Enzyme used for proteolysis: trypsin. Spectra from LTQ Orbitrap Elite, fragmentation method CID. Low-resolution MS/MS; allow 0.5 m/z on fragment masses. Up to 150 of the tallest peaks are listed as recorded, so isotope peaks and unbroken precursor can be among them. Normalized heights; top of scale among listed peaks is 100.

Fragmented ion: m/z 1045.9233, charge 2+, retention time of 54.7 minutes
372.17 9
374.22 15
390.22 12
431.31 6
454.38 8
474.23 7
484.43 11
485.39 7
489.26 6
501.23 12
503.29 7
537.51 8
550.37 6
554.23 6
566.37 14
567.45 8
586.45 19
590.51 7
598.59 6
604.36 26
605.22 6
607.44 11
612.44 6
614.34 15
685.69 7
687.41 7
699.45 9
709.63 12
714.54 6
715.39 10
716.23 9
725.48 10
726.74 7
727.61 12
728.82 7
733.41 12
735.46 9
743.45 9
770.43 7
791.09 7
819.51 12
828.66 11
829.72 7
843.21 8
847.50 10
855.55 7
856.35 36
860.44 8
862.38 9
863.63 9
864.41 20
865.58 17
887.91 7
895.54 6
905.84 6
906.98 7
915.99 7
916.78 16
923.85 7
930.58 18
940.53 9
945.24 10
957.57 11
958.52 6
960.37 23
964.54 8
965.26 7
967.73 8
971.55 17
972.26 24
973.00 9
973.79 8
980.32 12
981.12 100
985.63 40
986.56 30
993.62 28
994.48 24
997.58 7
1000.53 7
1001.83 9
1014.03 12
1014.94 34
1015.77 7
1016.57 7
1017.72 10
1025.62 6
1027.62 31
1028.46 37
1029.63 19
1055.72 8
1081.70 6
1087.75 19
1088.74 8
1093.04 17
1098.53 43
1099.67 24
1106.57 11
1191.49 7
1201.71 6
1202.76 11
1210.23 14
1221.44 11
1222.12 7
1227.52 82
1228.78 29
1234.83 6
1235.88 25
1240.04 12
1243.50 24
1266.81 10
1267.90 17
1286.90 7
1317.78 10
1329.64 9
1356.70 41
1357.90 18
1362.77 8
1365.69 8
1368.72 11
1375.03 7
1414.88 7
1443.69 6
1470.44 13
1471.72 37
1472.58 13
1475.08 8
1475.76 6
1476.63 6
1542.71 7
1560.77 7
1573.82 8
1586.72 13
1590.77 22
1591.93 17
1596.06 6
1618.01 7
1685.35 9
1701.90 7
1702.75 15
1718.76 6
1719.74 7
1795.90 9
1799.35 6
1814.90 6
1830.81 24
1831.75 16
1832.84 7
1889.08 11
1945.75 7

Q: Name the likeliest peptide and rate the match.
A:
- GDAEKPEEELEEDDDEEL 99%

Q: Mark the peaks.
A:
y3: 390.22
b5: 501.23
a7: 699.45
y6: 735.46
b8: 856.35
y7: 864.41
b9: 985.63
b9 M+1: 986.56
y8: 993.62
y17(2+): 1017.72
b10-NH3: 1081.70
b10: 1098.53
b10 M+1: 1099.67
y9: 1106.57
b11: 1227.52
b12: 1356.70
b12 M+1: 1357.90
a13: 1443.69
b13: 1471.72
b13 M+1: 1472.58
y12-H2O: 1475.76
y12-H2O M+1: 1476.63
b14: 1586.72
y13: 1590.77
y13 M+1: 1591.93
y14: 1718.76
y14 M+1: 1719.74
b16: 1830.81
b16 M+1: 1831.75

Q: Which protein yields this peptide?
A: Mitochondrial import receptor subunit TOM22 homolog (TOMM22, Q9NS69), residues 23 to 40.

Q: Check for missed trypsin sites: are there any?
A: The peptide contains none.

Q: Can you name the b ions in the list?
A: b5, b8, b9, b10, b11, b12, b13, b14 and b16.